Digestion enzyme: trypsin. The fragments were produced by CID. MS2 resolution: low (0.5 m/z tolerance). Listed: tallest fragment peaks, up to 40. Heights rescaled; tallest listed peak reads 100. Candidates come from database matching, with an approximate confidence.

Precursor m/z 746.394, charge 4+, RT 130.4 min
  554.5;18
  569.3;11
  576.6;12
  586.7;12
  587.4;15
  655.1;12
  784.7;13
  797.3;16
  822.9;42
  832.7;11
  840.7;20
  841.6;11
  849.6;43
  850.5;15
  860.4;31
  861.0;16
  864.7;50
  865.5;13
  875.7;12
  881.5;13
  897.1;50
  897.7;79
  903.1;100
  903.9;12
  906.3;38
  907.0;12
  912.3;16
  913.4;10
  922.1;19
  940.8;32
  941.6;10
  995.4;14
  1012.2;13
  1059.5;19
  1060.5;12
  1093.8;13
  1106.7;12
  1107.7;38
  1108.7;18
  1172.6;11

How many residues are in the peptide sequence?
24 residues long.

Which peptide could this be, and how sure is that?
YLQLHEIDKDPMTLIIM(ox)DIDFFKK
Match probability: 98%

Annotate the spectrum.
903.1 (y(22)+++) | 864.7 (y(14)++) | 849.6 (b(14)++) | 906.3 (b(15)++) | 940.8 (y(23)+++) | 860.4 (y(21)+++) | 1059.5 (y(8)) | 922.1 (y(15)++) | 797.3 (y(6)) | 912.3 (y(7)) | 995.4 (b(8)-NH3) | 1012.2 (b(8)) | 1093.8 (b(18)++) | 1060.5 (y(8) 13C) | 576.6 (y(14)+++) | 586.7 (y(9)++) | 655.1 (b(5)) | 1172.6 (y(9)) | 569.3 (y(4)) | 913.4 (y(7) 13C)

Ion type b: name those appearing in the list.
b5, b8, b14, b15 and b18.

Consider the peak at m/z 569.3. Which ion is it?
Ion: y(4). m/z: 569.3. Corresponds to the last 4 residues (FFKK), charge 1+.